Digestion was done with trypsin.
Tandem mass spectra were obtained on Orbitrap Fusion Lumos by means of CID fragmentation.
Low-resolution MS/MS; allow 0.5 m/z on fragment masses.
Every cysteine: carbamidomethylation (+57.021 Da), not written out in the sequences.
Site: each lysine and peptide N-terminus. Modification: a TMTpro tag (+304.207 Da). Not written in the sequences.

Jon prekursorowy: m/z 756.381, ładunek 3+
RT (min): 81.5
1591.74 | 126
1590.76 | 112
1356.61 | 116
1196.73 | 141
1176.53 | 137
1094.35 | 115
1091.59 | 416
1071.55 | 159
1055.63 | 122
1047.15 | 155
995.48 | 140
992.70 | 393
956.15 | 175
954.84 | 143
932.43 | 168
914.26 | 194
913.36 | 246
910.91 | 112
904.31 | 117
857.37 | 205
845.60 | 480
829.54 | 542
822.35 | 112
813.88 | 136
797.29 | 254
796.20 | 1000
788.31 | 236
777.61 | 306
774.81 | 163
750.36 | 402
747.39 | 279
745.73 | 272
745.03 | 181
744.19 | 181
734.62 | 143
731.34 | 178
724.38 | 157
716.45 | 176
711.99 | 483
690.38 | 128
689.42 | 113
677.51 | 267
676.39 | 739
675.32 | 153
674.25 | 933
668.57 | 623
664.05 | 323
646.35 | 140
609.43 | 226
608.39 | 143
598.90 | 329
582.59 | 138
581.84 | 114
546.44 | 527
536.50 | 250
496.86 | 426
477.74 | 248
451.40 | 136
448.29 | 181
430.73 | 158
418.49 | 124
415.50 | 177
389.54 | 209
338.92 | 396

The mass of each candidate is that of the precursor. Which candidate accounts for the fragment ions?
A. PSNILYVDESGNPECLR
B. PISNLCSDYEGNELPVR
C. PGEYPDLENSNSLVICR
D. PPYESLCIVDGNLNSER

PSNILYVDESGNPECLR, candidate A.

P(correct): 99%
Peaks accounted for: y3 (448.29), b6^2+ (496.86), b7^2+ (546.44), b9^2+ (668.57), y5 (674.25), y5 13C (675.32), b10^2+ (711.99), b4 (716.45), b11-18^2+ (731.34), precursor-18^3+ (750.36), y6 (788.31), b5 (829.54), y7 (845.60), b14^2+ (910.91), y8 (932.43), b6 (992.70), b16^2+ (1047.15), b7 (1091.59), y10 (1176.53)